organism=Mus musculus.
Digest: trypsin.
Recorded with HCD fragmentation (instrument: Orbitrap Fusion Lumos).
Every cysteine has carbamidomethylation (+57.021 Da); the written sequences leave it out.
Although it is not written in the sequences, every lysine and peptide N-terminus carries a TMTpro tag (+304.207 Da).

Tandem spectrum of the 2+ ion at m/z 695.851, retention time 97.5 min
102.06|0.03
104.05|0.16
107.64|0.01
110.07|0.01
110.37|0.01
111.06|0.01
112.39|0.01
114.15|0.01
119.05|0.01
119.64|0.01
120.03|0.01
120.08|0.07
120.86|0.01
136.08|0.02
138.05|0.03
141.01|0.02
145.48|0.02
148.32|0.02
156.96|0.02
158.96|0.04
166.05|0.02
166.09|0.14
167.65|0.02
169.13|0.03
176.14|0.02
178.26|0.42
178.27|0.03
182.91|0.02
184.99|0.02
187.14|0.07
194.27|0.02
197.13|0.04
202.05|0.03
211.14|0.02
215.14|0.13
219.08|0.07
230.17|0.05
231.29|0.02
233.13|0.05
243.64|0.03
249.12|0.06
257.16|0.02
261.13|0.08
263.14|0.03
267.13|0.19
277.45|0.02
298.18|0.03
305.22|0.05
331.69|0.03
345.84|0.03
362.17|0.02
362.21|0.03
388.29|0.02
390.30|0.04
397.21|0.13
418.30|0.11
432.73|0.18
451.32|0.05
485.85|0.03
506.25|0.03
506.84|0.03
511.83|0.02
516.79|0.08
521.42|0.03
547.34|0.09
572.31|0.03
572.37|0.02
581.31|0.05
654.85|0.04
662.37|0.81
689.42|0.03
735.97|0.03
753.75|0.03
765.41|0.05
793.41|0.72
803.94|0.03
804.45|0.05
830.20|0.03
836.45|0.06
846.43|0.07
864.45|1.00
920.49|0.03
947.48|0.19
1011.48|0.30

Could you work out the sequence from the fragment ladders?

The 2+ precursor at m/z 695.851 corresponds to a neutral mass of 1389.687 Da.

The b-ion series, read from the N-terminus, with a start of 1.007 (one proton):
b1 418.30: +417.29 = L/I with the terminal +304.21
b2 547.34: +129.04 = E
b3 662.37: +115.03 = D
b4 793.41: +131.04 = M
b5 864.45: +71.04 = A
b6 1011.48: +147.03 = M(+15.99)
Last b ion to whole peptide (MH+, less water): 361.20 = a gap of unknown composition

What the steps support is LEDMAM[+15.9949][361.20 Da]; they leave the rest open. Mass does not tell L from I, so L stands for either.

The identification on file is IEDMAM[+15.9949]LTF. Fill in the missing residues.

The gap of 361.20 is LTF, calculated 361.200.
The whole peptide comes to 1389.684 Da, against 1389.687 measured.

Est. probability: 99%
Assignments:
  102.06 immonium E
  104.05 immonium M
  120.08 immonium F
  166.09 y1
  187.14 internal LT-CO
  197.13 internal LT-H2O
  215.14 internal LT
  219.08 internal AM[+15.9949]
  233.13 internal M[+15.9949]L-CO
  249.12 y2-H2O
  261.13 internal M[+15.9949]L
  267.13 y2
  305.22 whole tag
  362.17 internal M[+15.9949]LT
  362.21 y3-H2O
  390.30 a1
  418.30 b1
  547.34 b2
  662.37 b3
  765.41 a4
  793.41 b4
  836.45 a5
  846.43 b5-H2O
  864.45 b5
  947.48 b6-CH4SO
  1011.48 b6